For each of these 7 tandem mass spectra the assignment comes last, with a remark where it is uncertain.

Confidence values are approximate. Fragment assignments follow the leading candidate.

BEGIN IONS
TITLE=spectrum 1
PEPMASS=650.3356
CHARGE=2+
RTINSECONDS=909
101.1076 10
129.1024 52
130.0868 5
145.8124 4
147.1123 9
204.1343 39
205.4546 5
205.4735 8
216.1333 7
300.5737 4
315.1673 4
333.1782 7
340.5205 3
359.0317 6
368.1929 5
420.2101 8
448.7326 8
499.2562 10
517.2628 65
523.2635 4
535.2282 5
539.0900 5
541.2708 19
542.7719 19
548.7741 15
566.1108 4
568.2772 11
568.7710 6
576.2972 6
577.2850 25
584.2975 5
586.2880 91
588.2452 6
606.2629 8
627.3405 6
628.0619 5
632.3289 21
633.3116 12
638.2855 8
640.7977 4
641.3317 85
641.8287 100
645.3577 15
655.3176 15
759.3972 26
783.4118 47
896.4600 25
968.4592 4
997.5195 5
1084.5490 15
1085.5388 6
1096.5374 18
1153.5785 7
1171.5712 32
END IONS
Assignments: 147.1123 [y1+ +K] | 204.1343 [y2+ +G] | 333.1782 [y3+ +E] | 420.2101 [y4+ +S] | 517.2628 [y5+ +P] | 645.3577 [y6+ +K] | 759.3972 [y7+ +N] | 896.4600 [y8+ +H] | 448.7326 [y8++] | 997.5195 [y9+ +T] | 499.2562 [y9++] | 1084.5490 [y10+ +S] | 542.7719 [y10++] | 1171.5712 [y11+ +S] | 586.2880 [y11++] | 216.1333 [b2+ +KS] | 541.2708 [b5+ +STH] | 655.3176 [b6+ +N] | 783.4118 [b7+ +K] | 1096.5374 [b10+ +PSE] | 548.7741 [b10++] | 577.2850 [b11++ +G] | 129.1024 [y1-H2O+] | 130.0868 [y1-NH3+] | 315.1673 [y3-H2O+] | 627.3405 [y6-H2O+] | 523.2635 [b5-H2O+] | 638.2855 [b6-NH3+] | 568.2772 [b11-H2O++] | 568.7710 [b11-NH3++] | 101.1076 [a1+] | 641.3317 [parent-H2O++] | 641.8287 [parent-NH3++]
Call: KSSTHNKPSEGK - firm
Modifications: none
Error: -0.9 ppm
Neutral mass: 1298.657 Da
Order not fixed by the main ion series: none

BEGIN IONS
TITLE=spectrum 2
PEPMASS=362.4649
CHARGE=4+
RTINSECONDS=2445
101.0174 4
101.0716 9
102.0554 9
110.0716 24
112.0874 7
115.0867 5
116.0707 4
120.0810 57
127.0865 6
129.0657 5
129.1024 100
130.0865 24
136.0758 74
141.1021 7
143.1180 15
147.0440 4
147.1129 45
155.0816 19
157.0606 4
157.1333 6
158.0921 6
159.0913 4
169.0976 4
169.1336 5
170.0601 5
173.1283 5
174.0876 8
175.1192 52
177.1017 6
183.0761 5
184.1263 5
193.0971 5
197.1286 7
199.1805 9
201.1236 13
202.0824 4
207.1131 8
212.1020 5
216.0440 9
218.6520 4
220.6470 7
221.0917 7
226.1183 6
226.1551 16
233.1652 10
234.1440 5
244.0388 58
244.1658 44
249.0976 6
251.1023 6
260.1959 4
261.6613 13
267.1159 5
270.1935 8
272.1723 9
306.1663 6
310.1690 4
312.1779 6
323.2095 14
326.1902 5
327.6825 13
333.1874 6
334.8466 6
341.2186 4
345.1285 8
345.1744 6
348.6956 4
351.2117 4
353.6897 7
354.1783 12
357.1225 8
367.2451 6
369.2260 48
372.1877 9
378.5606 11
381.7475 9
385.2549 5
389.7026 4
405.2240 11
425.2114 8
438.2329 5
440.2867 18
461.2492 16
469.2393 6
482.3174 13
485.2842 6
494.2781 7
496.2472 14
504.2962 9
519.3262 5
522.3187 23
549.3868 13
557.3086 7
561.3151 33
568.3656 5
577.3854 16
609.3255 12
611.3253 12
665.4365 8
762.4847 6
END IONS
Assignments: 147.1129 [y1+ +K] | 244.1658 [y2+ +P] | 440.2867 [y4+ +PV] | 220.6470 [y4++] | 665.4365 [y6+ +PK] | 762.4847 [y7+ +P] | 381.7475 [y7++] | 378.5606 [y11+++] | 129.1024 [y1-H2O+] | 130.0865 [y1-NH3+] | 226.1551 [y2-H2O+] | 183.0761 [b2-H2O+] | 102.0554 [a1+]
Call: EALGDKAPPKPVPK - good
Modifications: none
Error: +4.3 ppm
Neutral mass: 1445.830 Da
Order not fixed by the main ion series: E1-L3, G4-A7, P9-K10, P11-V12

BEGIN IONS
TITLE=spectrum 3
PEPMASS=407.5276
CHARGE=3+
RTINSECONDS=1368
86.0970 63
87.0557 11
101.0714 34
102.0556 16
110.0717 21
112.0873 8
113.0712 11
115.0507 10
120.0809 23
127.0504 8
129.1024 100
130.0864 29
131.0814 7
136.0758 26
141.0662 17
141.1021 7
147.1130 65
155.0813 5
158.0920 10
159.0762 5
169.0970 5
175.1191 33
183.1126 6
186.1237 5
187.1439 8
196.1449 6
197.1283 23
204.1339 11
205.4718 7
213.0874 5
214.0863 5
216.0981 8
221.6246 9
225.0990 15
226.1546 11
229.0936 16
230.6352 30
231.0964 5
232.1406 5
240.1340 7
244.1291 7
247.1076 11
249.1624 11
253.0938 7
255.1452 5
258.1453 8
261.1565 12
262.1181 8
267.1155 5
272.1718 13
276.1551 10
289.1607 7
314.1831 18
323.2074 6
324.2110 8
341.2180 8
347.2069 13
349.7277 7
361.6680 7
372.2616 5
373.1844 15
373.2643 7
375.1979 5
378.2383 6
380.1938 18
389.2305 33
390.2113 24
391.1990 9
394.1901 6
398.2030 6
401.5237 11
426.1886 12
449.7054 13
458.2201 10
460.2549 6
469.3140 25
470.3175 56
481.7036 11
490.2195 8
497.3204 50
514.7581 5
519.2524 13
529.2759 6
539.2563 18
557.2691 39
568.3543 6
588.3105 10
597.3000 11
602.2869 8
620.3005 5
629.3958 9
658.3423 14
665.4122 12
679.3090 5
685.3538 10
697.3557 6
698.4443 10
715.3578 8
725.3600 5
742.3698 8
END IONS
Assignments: 175.1191 [y1+ +R] | 230.6352 [y3++ +ER] | 361.6680 [y5++ +M[Oxidation]D] | 426.1886 [y6++ +E] | 490.2195 [y7++ +Q] | 158.0920 [y1-NH3+] | 394.1901 [y6-CH4SO++] | 458.2201 [y7-CH4SO++] | 481.7036 [y7-NH3++] | 101.0714 [a1+] | 401.5237 [parent-H2O+++] | 86.0970 [immonium L/I] | 102.0556 [immonium E] | 112.0873 [immonium R-NH3]
Call: QLQEM[Oxidation]DERR - firm
Modifications: oxidation on M5
Error: -0.5 ppm
Neutral mass: 1219.561 Da
Order not fixed by the main ion series: Q1-L2, M5-D6, E7-R8

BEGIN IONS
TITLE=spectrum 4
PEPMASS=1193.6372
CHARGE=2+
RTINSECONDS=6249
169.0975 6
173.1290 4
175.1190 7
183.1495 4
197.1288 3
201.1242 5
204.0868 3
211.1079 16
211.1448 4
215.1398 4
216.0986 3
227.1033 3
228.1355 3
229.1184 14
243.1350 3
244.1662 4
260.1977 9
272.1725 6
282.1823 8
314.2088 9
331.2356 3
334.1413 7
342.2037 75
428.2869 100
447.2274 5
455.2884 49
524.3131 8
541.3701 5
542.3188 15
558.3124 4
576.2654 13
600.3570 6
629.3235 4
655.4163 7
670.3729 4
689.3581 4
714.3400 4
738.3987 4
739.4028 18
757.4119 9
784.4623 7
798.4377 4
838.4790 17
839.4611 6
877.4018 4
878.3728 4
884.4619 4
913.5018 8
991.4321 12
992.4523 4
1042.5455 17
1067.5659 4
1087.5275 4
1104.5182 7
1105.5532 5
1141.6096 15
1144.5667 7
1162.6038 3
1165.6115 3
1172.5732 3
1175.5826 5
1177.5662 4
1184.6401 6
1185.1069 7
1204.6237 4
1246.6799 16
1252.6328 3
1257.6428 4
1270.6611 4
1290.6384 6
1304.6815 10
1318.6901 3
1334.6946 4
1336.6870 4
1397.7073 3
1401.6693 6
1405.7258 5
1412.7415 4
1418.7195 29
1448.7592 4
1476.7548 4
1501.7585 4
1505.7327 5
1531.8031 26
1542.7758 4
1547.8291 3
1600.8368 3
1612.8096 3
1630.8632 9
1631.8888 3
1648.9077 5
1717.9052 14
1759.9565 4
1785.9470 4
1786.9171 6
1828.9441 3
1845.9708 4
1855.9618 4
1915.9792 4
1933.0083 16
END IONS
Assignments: 260.1977 [y2+ +LK] | 1448.7592 [y13+] | 1547.8291 [y14+ +V] | 1648.9077 [y15+ +T] | 1785.9470 [y16+ +H] | 738.3987 [b7+] | 839.4611 [b8+ +T] | 1067.5659 [b10+ +VE] | 1501.7585 [b14+] | 1630.8632 [y15-H2O+] | 884.4619 [y16-H2O++] | 1184.6401 [parent-H2O++] | 1185.1069 [parent-NH3++]
Call: AATMLLHTVEESAFVLADNLLK - fair
Neutral mass: 2385.260 Da

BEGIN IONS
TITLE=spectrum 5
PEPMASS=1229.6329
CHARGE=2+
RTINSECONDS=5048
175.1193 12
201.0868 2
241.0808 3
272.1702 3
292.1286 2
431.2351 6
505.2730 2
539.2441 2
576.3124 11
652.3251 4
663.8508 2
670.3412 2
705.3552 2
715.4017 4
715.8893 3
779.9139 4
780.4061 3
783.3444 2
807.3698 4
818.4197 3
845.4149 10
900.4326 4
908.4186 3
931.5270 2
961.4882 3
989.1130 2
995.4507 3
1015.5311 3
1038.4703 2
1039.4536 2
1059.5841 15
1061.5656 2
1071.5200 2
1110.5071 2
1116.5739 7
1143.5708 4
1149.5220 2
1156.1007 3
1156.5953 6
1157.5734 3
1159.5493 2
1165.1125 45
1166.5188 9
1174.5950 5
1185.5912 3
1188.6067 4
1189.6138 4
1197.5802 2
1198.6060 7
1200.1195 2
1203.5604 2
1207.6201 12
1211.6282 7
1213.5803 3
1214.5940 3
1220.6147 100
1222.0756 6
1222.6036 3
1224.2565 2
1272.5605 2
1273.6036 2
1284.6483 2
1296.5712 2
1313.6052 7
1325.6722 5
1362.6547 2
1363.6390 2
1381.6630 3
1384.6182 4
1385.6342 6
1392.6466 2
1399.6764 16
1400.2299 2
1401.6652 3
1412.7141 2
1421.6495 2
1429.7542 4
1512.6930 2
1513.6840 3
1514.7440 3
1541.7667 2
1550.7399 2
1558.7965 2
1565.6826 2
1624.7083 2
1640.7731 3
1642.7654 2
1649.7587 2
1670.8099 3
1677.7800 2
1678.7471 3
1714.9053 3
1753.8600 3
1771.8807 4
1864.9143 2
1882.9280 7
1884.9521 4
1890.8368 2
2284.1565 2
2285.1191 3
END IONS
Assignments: 175.1193 [y1+ +R] | 505.2730 [y5+] | 576.3124 [y6+ +A] | 705.3552 [y7+ +E] | 931.5270 [y9+ +LL] | 1059.5841 [y10+ +Q] | 1174.5950 [y11+ +D] | 1429.7542 [y13+ +VR] | 715.4017 [y13++] | 1558.7965 [y14+ +E] | 779.9139 [y14++] | 1015.5311 [y18++] | 1116.5739 [y20++ +TT] | 1165.1125 [y21++ +P] | 670.3412 [b6+] | 900.4326 [b8+ +TE] | 1284.6483 [b11+ +EVR] | 1399.6764 [b12+ +D] | 1882.9280 [b16+] | 2284.1565 [b21+] | 1156.5953 [y11-H2O+] | 1157.5734 [y11-NH3+] | 1670.8099 [y15-NH3+] | 1771.8807 [y16-NH3+] | 1884.9521 [y17-NH3+] | 1156.1007 [y21-H2O++] | 539.2441 [b5-H2O+] | 652.3251 [b6-H2O+] | 1381.6630 [b12-H2O+] | 1864.9143 [b16-H2O+] | 1220.6147 [parent-H2O++] | 201.0868 [int. EA]
Call: EPTTQITEEVRDQLLEASAATR - firm
Modifications: none
Error: +6.7 ppm
Neutral mass: 2457.251 Da
Order not fixed by the main ion series: Q5-I6, T7-E8, V10-R11, S18-T21

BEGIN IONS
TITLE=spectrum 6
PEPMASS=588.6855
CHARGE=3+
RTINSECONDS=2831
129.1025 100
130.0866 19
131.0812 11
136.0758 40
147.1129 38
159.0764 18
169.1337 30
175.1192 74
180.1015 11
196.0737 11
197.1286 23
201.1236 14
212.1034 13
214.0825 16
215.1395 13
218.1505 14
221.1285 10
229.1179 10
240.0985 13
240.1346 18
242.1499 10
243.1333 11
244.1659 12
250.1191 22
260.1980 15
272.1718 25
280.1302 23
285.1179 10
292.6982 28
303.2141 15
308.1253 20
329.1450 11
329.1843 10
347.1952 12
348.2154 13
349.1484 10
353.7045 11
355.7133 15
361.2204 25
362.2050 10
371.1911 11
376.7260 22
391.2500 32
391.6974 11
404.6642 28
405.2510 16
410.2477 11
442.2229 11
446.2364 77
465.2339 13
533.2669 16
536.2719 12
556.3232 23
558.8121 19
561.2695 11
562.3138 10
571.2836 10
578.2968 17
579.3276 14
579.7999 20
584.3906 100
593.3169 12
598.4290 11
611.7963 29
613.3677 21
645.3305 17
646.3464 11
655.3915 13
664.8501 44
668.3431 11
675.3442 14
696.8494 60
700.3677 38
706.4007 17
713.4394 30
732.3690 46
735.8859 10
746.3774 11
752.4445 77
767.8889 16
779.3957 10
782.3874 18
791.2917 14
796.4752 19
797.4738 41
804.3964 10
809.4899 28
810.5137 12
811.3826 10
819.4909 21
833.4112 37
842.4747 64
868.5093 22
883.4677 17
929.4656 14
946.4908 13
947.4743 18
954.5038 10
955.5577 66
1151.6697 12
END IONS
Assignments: 175.1192 [y1+ +R] | 355.7133 [y6++] | 809.4899 [y7+ +V] | 405.2510 [y7++] | 201.1236 [b2+ +LS] | 329.1843 [b3+ +Q] | 613.3677 [b6+ +VKG] | 955.5577 [b8+ +WR] | 1151.6697 [b10+ +VP]
Call: LSQVKGWRVPILPDR - good
Modifications: none
Error: +8.0 ppm
Neutral mass: 1763.035 Da
Order not fixed by the main ion series: L1-S2, V4-G6, W7-R8, I11-D14

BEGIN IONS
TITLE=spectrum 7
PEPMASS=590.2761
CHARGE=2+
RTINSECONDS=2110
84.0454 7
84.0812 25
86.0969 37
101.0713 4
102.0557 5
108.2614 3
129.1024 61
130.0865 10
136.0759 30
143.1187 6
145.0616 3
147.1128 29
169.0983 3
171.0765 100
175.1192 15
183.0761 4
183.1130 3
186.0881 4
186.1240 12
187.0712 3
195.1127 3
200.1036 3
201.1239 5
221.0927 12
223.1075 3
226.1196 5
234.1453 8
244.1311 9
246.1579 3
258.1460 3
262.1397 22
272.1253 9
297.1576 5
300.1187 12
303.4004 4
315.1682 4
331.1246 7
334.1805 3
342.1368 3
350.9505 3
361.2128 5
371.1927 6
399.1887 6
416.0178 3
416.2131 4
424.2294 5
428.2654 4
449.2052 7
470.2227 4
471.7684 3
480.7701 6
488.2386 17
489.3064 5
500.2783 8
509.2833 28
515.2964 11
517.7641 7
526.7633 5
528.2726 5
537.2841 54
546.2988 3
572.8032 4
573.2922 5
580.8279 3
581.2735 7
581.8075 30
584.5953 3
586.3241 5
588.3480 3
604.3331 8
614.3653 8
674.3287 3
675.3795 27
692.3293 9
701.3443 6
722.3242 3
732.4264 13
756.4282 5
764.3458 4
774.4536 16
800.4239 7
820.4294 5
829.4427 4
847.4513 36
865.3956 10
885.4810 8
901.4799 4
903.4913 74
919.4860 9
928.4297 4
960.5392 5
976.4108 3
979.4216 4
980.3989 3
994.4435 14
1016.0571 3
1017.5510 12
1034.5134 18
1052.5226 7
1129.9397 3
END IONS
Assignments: 147.1128 [y1+ +K] | 262.1397 [y2+ +D] | 488.2386 [y4+ +PE] | 764.3458 [y6+ +FE] | 865.3956 [y7+ +T] | 994.4435 [y8+ +E] | 186.1240 [b2+ +GK] | 315.1682 [b3+ +E] | 416.2131 [b4+ +T] | 692.3293 [b6+ +FE] | 129.1024 [y1-H2O+] | 130.0865 [y1-NH3+] | 244.1311 [y2-H2O+] | 470.2227 [y4-H2O+] | 976.4108 [y8-H2O+] | 169.0983 [b2-NH3+] | 297.1576 [b3-H2O+] | 399.1887 [b4-NH3+] | 581.2735 [parent-H2O++] | 84.0454 [immonium E-H2O] | 84.0812 [immonium K-NH3] | 102.0557 [immonium E]
Call: GKETFEPEDK - good
Modifications: none
Error: -6.7 ppm
Neutral mass: 1178.538 Da
Order not fixed by the main ion series: G1-K2, F5-E6, P7-E8

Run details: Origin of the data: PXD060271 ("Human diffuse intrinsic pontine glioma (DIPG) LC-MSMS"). Species of origin: Homo sapiens. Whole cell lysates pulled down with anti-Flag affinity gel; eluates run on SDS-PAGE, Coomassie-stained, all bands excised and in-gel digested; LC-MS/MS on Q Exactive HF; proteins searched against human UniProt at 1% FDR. The sample: material: cells; extract: anti-Flag immunoprecipitation. Proteins were subjected to digestion with trypsin. The measurements used Q Exactive HF as the mass spectrometer and HCD for fragmentation.